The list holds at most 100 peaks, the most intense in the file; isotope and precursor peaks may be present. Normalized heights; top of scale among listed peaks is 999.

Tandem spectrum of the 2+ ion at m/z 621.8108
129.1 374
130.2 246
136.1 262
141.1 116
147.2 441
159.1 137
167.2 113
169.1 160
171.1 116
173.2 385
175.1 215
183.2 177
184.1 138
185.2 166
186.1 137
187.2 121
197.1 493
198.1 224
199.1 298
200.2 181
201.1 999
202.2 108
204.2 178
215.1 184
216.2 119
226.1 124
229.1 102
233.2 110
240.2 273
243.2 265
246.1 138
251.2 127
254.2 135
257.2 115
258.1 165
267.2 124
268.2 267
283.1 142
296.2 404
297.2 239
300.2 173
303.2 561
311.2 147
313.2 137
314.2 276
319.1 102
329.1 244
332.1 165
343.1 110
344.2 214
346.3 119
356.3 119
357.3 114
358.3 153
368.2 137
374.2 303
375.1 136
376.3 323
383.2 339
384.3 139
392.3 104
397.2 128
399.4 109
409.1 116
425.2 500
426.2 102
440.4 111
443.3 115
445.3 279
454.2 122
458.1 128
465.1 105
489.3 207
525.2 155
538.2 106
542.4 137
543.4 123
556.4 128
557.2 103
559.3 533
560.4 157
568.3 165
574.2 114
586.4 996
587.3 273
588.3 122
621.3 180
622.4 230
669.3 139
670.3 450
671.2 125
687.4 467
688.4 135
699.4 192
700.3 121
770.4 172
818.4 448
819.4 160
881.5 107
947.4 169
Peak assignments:
147.2	y1 +K
246.1	y2 +V
303.2	y3 +G
374.2	y4 +A
445.3	y5 +A
559.3	y6 +N
687.4	y7 +Q
818.4	y8 +M
947.4	y9 +E
296.2	b3 +[Ammonia-loss]-QLA
425.2	b4 +E
556.4	b5 +M
129.1	y1-H2O
229.1	y2-NH3
538.2	b5-H2O
197.1	a2
268.2	a3
397.2	a4
426.2	b4 M+1
560.4	y6 M+1
688.4	y7 M+1
819.4	y8 M+1
Hits:
1. [Ammonia-loss]-QLAEMQNAAGVK (prob. 0.99)
Theoretical neutral mass: 1241.6074 Da
Intensity explained: 30%
Bond coverage: 9 of 11
Species: Mus musculus
Observed mass: 1241.607 Da

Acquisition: Organism of origin: Mus musculus. Experimental condition: material: spinal cord lysate; extract: SDS-PAGE gel slice, in-gel trypsin digest. Measurements were performed with Orbitrap Fusion Lumos as the instrument. Fragment masses are of low resolution, good to about 0.5 m/z.